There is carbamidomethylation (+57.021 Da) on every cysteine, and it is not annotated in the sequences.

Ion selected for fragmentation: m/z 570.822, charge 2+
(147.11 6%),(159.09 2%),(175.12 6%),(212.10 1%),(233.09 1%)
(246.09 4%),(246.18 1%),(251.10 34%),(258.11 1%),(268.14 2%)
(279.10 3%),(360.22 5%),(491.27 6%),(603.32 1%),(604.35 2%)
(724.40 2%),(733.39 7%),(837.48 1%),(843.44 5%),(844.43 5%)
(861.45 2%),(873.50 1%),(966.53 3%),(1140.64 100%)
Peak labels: 175.12 = y1+ +R, 873.50 = y7+, 268.14 = b2+ +[-17.0265]-QR, 724.40 = b6+, 837.48 = b7+ +I, 966.53 = b8+ +E, 1140.64 = precursor+
Leading candidate: [-17.0265]-QRIETLIER 90%
Protein: Cullin-3 (cul-3, Q17391) | Protein's organism: Caenorhabditis elegans | Order not shown by the fragments: Q1-R2, I3-L6

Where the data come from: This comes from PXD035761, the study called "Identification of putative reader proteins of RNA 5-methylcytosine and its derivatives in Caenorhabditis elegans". The sample analysed here came from Caenorhabditis elegans. Recorded for this sample: material: whole worm lysate, RNA bait pulldown; time: gravid adult; medium: NGM plates with E. coli HB101. Cleaved with trypsin. The mass spectrometer used for acquisition was Q Exactive. Where isotope peaks gave a fragment's charge, it was converted to its singly charged m/z.